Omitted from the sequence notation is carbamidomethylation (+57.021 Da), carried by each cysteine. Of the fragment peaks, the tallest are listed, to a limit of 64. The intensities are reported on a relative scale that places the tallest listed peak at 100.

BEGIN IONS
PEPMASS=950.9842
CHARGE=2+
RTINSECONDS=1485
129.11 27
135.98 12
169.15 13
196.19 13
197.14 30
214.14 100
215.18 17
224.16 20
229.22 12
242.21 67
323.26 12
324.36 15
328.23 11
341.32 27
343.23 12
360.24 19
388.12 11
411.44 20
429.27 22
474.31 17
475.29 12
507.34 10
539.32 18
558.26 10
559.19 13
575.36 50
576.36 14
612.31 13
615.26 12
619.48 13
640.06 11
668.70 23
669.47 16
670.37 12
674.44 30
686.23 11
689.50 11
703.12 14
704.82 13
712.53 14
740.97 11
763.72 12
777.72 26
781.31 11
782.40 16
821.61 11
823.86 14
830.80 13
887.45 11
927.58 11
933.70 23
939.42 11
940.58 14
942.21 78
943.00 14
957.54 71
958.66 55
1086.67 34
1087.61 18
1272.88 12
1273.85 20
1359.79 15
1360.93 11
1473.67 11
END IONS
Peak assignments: y3+ = 360.24, y4+ = 474.31, y5+ = 575.36, y6+ = 674.44, y9+ = 957.54, y10+ = 1086.67, y13+ = 1359.79, y14+ = 1473.67, b2+ = 242.21, b3+ = 341.32, y1-H2O+ = 129.11, y2-NH3+ = 229.22, y3-NH3+ = 343.23, y9-NH3+ = 940.58, b2-H2O+ = 224.16, b3-H2O+ = 323.26, b6-NH3+ = 612.31, a2+ = 214.14, prec-H2O++ = 942.21, y5+ iso1 = 576.36, y9+ iso1 = 958.66, y10+ iso1 = 1087.61, y13+ iso1 = 1360.93
Likeliest peptide: QIVSNSGEEPSVVTNNVK
Estimated probability: 0.99
Modified residues: none; Elemental formula: C79H133N23O31; Monoisotopic mass: 1899.9538 Da; Intensity explained: 55%; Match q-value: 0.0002; Protein match: Chaperonin GroEL (groEL, P25750); Observed mass: 1899.954 Da; Residues whose order the peaks leave open: Q1-I2, S6-E8, P10-V12, N16-K18

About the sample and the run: The origin of the sample is Buchnera aphidicola str. APS (Acyrthosiphon pisum). Sample details: strain: APS (symbiont of Acyrthosiphon pisum); material: Buchnera cells isolated from pea aphids; host: Acyrthosiphon pisum line LSR1, 4th instar. The digest was prepared with trypsin. The instrument used was Orbitrap Fusion. Fragment tolerance: 0.5 m/z.